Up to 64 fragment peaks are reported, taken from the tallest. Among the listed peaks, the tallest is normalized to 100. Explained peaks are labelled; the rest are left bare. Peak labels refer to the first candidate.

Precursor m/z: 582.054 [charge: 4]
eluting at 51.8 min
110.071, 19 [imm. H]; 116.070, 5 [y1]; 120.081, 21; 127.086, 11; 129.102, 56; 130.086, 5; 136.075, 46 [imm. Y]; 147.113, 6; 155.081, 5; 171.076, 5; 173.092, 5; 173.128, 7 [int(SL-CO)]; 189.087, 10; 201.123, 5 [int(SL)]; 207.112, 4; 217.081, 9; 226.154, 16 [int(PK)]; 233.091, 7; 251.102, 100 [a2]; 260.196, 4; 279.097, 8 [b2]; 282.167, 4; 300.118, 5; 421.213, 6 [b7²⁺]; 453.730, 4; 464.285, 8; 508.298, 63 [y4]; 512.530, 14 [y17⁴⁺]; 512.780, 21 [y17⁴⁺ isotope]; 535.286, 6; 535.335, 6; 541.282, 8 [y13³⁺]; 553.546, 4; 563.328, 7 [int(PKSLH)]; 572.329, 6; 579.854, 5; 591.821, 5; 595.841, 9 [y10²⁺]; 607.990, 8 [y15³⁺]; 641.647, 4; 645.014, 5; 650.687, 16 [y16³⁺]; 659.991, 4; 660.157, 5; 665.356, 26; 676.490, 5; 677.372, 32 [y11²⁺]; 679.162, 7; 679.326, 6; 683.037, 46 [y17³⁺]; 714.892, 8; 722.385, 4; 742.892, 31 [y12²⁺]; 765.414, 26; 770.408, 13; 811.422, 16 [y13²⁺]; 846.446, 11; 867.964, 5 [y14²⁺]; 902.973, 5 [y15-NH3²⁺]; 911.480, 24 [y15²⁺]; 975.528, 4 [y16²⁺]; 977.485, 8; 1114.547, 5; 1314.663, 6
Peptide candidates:
* DYPKSLHMYANRLLDHRVP [almost certain]
Modified residues: none; Molecular formula: C104H161N31O28S; Calculated mass: 2324.1848 Da; Explained intensity: 61%; Bonds covered: 10 of 18; Protein match: Apolipoprotein B-100 (APOB, P04114); Position in protein: 1199-1217; Neutral mass: 2324.187 Da

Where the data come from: Species sampled: Homo sapiens. The sample: material: tumor tissue; clinical group: clear cell renal cell carcinoma; extract: HLA class II peptides (Tü39 and L243 immunoprecipitation). The peptides were measured without protease digestion. Instrument: LTQ Orbitrap; fragmentation: HCD.